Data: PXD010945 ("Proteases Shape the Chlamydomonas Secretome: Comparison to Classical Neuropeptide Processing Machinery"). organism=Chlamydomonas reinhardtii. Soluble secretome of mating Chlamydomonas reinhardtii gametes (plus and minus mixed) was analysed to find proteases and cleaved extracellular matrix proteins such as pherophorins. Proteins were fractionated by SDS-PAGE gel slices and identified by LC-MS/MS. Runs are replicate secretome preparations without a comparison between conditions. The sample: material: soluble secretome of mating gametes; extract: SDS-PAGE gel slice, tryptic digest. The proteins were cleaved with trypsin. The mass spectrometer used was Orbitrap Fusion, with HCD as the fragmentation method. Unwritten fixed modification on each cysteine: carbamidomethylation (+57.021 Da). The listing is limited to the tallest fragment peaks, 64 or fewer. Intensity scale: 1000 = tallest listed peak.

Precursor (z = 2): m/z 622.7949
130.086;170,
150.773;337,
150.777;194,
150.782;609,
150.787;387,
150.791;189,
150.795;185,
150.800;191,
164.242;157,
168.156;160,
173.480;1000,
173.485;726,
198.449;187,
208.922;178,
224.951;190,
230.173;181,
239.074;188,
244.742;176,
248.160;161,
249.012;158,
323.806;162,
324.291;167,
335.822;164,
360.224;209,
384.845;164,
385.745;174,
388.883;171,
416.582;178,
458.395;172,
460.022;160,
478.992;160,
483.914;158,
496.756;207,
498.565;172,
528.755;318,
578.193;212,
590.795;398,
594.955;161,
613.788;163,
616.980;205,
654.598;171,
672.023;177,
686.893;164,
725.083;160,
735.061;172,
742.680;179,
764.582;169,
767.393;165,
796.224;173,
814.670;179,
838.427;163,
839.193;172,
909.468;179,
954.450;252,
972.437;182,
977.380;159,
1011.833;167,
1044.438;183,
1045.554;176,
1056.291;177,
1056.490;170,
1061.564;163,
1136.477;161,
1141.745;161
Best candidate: STM(+15.99)AAFKDETK - 0.90
Modifications: oxidation on M3
Molecular formula: C52H85N13O20S
Calculated monoisotopic mass: 1243.5755 Da
Error: -0.2 ppm
Bond coverage: 5 of 10
From protein: Ysc84 actin-binding domain-containing protein (CHLRE_12g541550v5, A0A2K3D6V3)
Position in protein: 144-154
Order not fixed by the main ion series: S1-T2, F6-E9, T10-K11
Peaks accounted for:
130.086;170 y1-NH3,
150.773;337 ?,
150.777;194 ?,
150.782;609 ?,
150.787;387 ?,
150.791;189 ?,
150.795;185 ?,
150.800;191 ?,
164.242;157 ?,
168.156;160 ?,
173.480;1000 ?,
173.485;726 ?,
198.449;187 ?,
208.922;178 ?,
224.951;190 ?,
230.173;181 ?,
239.074;188 ?,
244.742;176 ?,
248.160;161 y2,
249.012;158 ?,
323.806;162 ?,
324.291;167 ?,
335.822;164 ?,
360.224;209 ?,
384.845;164 ?,
385.745;174 ?,
388.883;171 ?,
416.582;178 ?,
458.395;172 ?,
460.022;160 ?,
478.992;160 ?,
483.914;158 ?,
496.756;207 y9-CH4SO++,
498.565;172 ?,
528.755;318 y9++,
578.193;212 ?,
590.795;398 parent-CH4SO++,
594.955;161 ?,
613.788;163 parent-H2O++,
616.980;205 ?,
654.598;171 ?,
672.023;177 ?,
686.893;164 ?,
725.083;160 ?,
735.061;172 ?,
742.680;179 ?,
764.582;169 ?,
767.393;165 y6,
796.224;173 ?,
814.670;179 ?,
838.427;163 y7,
839.193;172 ?,
909.468;179 y8,
954.450;252 ?,
972.437;182 ?,
977.380;159 ?,
1011.833;167 ?,
1044.438;183 ?,
1045.554;176 ?,
1056.291;177 ?,
1056.490;170 ?,
1061.564;163 ?,
1136.477;161 ?,
1141.745;161 ?